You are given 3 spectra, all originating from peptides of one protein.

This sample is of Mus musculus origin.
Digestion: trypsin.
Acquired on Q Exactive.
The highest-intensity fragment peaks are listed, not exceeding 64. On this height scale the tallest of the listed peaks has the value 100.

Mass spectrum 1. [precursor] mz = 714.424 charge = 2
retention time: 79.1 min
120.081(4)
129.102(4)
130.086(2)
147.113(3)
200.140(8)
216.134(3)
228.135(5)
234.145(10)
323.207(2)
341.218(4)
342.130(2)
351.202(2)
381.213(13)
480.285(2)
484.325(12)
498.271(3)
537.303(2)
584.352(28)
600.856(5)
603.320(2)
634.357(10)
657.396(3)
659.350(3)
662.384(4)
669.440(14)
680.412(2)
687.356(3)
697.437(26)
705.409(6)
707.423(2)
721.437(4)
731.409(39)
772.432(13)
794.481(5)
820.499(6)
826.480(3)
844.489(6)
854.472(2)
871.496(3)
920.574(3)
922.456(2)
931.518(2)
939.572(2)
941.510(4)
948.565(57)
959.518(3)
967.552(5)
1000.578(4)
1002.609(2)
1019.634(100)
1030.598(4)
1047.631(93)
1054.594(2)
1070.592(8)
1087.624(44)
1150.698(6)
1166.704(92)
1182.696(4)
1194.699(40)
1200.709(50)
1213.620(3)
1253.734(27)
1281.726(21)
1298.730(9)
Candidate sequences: {"NLISRIPPGVFSK": "99%"}
Matched peaks: 147.11 = y(1); 234.15 = y(2); 381.21 = y(3); 480.29 = y(4); 537.30 = y(5); 634.36 = y(6); 731.41 = y(7); 844.49 = y(8); 1087.62 = y(10); 1200.71 = y(11); 600.86 = y(11)^2; 657.40 = y(12)^2; 228.14 = b(2); 341.22 = b(3); 584.35 = b(5); 697.44 = b(6); 794.48 = b(7); 948.57 = b(9); 1047.63 = b(10); 1194.70 = b(11); 1281.73 = b(12); 129.10 = y(1)-H2O; 130.09 = y(1)-NH3; 216.13 = y(2)-H2O; 826.48 = y(8)-H2O; 1070.59 = y(10)-NH3; 1182.70 = y(11)-H2O; 323.21 = b(3)-H2O; 680.41 = b(6)-NH3; 1030.60 = b(10)-NH3; 200.14 = a(2); 669.44 = a(6); 920.57 = a(9); 1019.63 = a(10); 1166.70 = a(11); 1253.73 = a(12); 351.20 = int(PPGV); 498.27 = int(PPGVF); 120.08 = imm(F)

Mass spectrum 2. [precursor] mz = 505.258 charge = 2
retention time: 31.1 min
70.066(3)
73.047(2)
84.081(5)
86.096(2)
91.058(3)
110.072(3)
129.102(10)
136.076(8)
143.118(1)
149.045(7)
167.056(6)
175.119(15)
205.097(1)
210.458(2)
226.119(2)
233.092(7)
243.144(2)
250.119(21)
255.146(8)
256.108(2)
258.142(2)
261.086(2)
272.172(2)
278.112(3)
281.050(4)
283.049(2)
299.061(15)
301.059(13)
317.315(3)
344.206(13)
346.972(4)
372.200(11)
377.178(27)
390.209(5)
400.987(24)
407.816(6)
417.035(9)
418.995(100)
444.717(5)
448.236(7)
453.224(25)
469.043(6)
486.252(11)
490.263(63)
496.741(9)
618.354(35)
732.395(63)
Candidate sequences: {"NYNKLSDR": "99%"}
Matched peaks: 175.12 = y(1); 377.18 = y(3); 490.26 = y(4); 618.35 = y(5); 732.40 = y(6); 448.24 = y(7)^2; 278.11 = b(2); 261.09 = b(2)-NH3; 250.12 = a(2); 496.74 = precursor-NH3^2; 243.14 = int(NK); 84.08 = imm(K-NH3); 86.10 = imm(L/I); 136.08 = imm(Y)

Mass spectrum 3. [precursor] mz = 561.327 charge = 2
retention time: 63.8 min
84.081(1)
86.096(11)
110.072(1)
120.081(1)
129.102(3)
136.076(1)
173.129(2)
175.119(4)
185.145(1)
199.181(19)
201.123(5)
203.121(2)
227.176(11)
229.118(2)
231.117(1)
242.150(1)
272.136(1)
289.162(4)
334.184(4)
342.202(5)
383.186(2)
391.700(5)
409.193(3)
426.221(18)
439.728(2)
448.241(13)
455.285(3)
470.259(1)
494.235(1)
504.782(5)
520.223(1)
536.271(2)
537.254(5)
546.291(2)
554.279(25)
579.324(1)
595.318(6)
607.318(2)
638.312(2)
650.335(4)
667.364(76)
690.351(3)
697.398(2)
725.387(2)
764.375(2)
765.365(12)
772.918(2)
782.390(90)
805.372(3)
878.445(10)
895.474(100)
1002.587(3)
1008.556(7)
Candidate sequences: {"LLLDLQHNR": "99%"}
Matched peaks: 175.12 = y(1); 289.16 = y(2); 426.22 = y(3); 554.28 = y(4); 667.36 = y(5); 334.18 = y(5)^2; 782.39 = y(6); 391.70 = y(6)^2; 895.47 = y(7); 448.24 = y(7)^2; 1008.56 = y(8); 504.78 = y(8)^2; 227.18 = b(2); 455.29 = b(4); 272.14 = y(2)-NH3; 409.19 = y(3)-NH3; 536.27 = y(4)-H2O; 537.25 = y(4)-NH3; 650.34 = y(5)-NH3; 764.38 = y(6)-H2O; 765.37 = y(6)-NH3; 383.19 = y(6)-NH3^2; 878.45 = y(7)-NH3; 439.73 = y(7)-NH3^2; 199.18 = a(2); 201.12 = int(LD-CO); 229.12 = int(LD); 242.15 = int(LQ); 342.20 = int(LLD); 470.26 = int(LDLQ); 494.24 = int(DLQH); 86.10 = imm(L/I); 110.07 = imm(H)

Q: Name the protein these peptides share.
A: Prolargin (Prelp, Q9JK53).

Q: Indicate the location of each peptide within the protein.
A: NLISRIPPGVFSK (177-189), LLLDLQHNR (194-202), NYNKLSDR (270-277).

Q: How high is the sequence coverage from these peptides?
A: Sequence coverage: 30/378 residues, 8%.